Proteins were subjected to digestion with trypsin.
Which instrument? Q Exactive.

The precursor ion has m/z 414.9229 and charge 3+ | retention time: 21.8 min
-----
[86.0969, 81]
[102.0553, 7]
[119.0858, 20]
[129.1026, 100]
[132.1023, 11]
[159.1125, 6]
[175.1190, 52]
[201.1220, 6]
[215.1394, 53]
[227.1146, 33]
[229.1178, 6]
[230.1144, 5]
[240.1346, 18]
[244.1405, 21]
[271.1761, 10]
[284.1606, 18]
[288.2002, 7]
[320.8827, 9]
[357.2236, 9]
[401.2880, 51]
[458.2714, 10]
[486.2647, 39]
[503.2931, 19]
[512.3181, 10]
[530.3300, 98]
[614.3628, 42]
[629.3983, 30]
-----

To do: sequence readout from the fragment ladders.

Since the precursor at m/z 414.9229 has charge 3+, its neutral mass is 1241.747 Da.

y ladder (C-terminus first), start = water + proton (19.018):
y1 175.1190: +156.1012 = R
y2 288.2002: +113.0812 = L/I
y3 401.2880: +113.0878 = L/I
y4 530.3300: +129.0420 = E
y5 629.3983: +99.0683 = V
Step from the final y ion to the whole peptide (MH+): 613.36 = a stretch that the mass alone does not identify

b ladder (N-terminus first), start = proton (1.007):
b2 244.1405: +243.1332 = possibly D + K, or R + S
b3 357.2236: +113.0831 = L/I
b4 486.2647: +129.0411 = E
b5 614.3628: +128.0981 = K

So far the sequence reads <243.1332>LEKVELLR, with masses in place of the unread parts. Each L may be isoleucine.

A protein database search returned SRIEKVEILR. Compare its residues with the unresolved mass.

SR weighs 243.133, for the gap of 243.1332.
Peptide mass: 1241.746 Da (calculated).

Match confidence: near certain, 99%
Fragment annotation:
immonium L/I: 86.10
immonium E: 102.06
y1: 175.12
internal VE-CO: 201.12
b2-NH3: 227.11
internal VE: 229.12
b2: 244.14
y2-NH3: 271.18
y2: 288.20
b3: 357.22
y3: 401.29
a4: 458.27
b4: 486.26
y4-H2O: 512.32
y4: 530.33
b5: 614.36
y5: 629.40